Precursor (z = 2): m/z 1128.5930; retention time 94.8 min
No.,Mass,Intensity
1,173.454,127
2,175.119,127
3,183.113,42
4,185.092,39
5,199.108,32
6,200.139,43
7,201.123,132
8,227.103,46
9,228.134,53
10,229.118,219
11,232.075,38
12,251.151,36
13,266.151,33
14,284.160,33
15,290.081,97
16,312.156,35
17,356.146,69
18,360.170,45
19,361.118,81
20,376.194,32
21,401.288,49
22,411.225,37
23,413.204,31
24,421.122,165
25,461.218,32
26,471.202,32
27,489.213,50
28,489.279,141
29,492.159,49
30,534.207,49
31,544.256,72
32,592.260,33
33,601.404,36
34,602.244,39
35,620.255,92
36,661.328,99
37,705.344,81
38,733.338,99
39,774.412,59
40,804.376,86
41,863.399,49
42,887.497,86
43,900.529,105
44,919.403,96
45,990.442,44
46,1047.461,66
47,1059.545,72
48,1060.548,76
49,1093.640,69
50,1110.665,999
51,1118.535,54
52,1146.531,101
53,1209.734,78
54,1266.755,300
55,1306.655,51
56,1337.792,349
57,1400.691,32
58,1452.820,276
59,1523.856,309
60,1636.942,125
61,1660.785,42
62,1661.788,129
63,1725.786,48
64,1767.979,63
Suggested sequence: KAC(+57.02)EMLADAGVPLGNQTVLLR
Certainty: 99%
PTMs: carbamidomethylation on C3
Error: -2.3 ppm
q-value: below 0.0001
Source protein: L-lysine 2,3-aminomutase (kamA, Q8RHX4)
Location: 245-265
Taxon: Fusobacterium nucleatum
Observed mass: 2255.171 Da
Stretches of unproven order: K1-A2, P12-L13, G14-Q16, T17-V18
Marked peaks: 1110.67 is y(10), 1337.79 is y(13), 1523.86 is y(15), 1266.76 is y(12), 1452.82 is y(14), 421.12 is int. C(+57.02)EM, 201.12 is int. TV, 175.12 is y(1), 1636.94 is y(16), 900.53 is y(8), 1146.53 is b(11), 733.34 is b(6), 290.08 is int. C(+57.02)E, 919.40 is b(8), 620.26 is b(5), 804.38 is b(7), 705.34 is a(6), 361.12 is int. AC(+57.02)E, 1209.73 is y(11), 1093.64 is y(10)-NH3, 1047.46 is b(10), 1767.98 is y(17), 1118.54 is a(11), 228.13 is int. AGV, 489.21 is b(4), 401.29 is y(3), 492.16 is int. AC(+57.02)EM, 534.21 is int. C(+57.02)EML, 360.17 is b(3), 990.44 is b(9), 200.14 is b(2), 183.11 is b(2)-NH3, 602.24 is b(5)-H2O, 232.08 is int. AC(+57.02), 601.40 is y(5), 592.26 is a(5), 461.22 is a(4), 471.20 is b(4)-H2O

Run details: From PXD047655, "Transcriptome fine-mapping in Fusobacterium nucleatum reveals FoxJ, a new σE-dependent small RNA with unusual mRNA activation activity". Material from Fusobacterium nucleatum subsp. nucleatum ATCC 23726 was analysed. The sample: strain: ATCC 23726; material: cells; genome: NZ_CP028109.1. Digested with trypsin. Peptides were fragmented with HCD and the spectra were recorded on Orbitrap Fusion.